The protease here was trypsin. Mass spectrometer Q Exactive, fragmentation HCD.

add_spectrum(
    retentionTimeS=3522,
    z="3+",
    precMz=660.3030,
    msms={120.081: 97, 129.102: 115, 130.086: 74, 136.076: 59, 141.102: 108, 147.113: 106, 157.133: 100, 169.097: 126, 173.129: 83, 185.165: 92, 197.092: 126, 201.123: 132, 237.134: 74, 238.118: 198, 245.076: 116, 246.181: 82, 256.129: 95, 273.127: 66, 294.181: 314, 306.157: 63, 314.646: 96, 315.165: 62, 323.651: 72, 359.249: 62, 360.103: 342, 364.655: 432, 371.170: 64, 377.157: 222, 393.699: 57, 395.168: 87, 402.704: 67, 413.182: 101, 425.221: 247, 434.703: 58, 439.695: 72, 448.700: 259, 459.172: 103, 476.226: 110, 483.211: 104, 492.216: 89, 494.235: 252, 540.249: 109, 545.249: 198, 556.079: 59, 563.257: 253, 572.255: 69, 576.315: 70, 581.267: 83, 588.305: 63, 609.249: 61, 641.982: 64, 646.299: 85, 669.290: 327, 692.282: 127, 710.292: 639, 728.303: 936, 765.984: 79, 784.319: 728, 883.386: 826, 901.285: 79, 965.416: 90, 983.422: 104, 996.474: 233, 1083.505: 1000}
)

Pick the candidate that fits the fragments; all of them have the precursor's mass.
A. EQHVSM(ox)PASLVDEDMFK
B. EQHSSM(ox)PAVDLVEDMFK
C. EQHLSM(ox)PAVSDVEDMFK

Option A: EQHVSM(ox)PASLVDEDMFK. Matched ions (b and y): 18 for A, 9 for B and 7 for C.

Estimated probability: 0.99
Matched peaks: 147.113 -> y1 +K, 294.181 -> y2 +F, 425.221 -> y3 +M, 540.249 -> y4 +D, 669.290 -> y5 +E, 784.319 -> y6 +D, 883.386 -> y7 +V, 996.474 -> y8 +L, 1083.505 -> y9 +S, 395.168 -> b3 +EQH, 494.235 -> b4 +V, 581.267 -> b5 +S, 728.303 -> b6 +M(ox), 364.655 -> b6^2, 413.182 -> b7^2 +P, 448.700 -> b8^2 +A, 983.422 -> b9 +S, 492.216 -> b9^2, 129.102 -> y1-H2O, 130.086 -> y1-NH3, 377.157 -> b3-H2O, 476.226 -> b4-H2O, 563.257 -> b5-H2O, 710.292 -> b6-H2O, 439.695 -> b8-H2O^2, 965.416 -> b9-H2O, 483.211 -> b9-H2O^2, 141.102 -> internal-PA-CO, 169.097 -> internal-PA, 173.129 -> internal-SL-CO, 201.123 -> internal-SL, 237.134 -> internal-HV, 238.118 -> internal-PAS-H2O, 245.076 -> internal-DE, 256.129 -> internal-PAS, 360.103 -> internal-DED, 459.172 -> internal-VDED, 120.081 -> Imm-F